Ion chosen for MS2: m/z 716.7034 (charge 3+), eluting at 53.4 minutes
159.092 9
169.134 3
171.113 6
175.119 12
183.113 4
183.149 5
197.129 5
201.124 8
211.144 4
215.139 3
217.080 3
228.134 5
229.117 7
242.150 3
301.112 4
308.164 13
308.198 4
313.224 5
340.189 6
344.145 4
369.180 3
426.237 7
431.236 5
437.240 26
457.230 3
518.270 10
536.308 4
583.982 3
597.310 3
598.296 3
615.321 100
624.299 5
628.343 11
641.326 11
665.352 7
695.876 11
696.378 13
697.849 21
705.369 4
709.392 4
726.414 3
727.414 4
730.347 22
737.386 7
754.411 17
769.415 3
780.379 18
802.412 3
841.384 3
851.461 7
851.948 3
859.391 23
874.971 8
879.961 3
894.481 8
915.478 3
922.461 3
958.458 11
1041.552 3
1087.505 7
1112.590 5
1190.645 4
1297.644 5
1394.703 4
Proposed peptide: VAGIANDIPPLEVEDPSGQAR
ID confidence: 0.99
Could also be: none
Mods: none
Theoretical neutral mass: 2147.0859 Da
Precursor error: +1.2 ppm
Share of listed intensity explained: 71%
Protein match: Oxidoreductase,alpha subunit (FRAAL1051, Q0RRU9)
Residues: 536-556
Protein's organism: Frankia alni
Order not fixed by the main ion series: V1-A2, I4-D7, P10-L11, G18-A20
Annotated peaks: 175.119 [y1], 431.236 [y4], 518.270 [y5], 615.321 [y6], 308.164 [y6 2+], 730.347 [y7], 859.391 [y8], 958.458 [y9], 1087.505 [y10], 1297.644 [y12], 1394.703 [y13], 697.849 [y13 2+], 171.113 [b2], 228.134 [b3], 641.326 [b7], 754.411 [b8], 851.461 [b9], 1190.645 [b12], 597.310 [y6-H2O], 598.296 [y6-NH3], 841.384 [y8-H2O], 624.299 [b7-NH3], 737.386 [b8-NH3], 726.414 [a8], 183.149 [IP-CO internal], 201.124 [DI-CO internal], 211.144 [IP internal], 229.117 [DI internal], 242.150 [AGI internal], 301.112 [AND internal], 308.198 [IPP internal], 340.189 [PLE internal], 344.145 [VED internal], 437.240 [PPLE internal], 536.308 [PPLEV internal], 665.352 [PPLEVE internal]

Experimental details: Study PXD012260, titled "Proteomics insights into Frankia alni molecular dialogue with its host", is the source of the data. The material is from Frankia alni ACN14a. Enzyme: trypsin. Analysis was carried out on Q Exactive.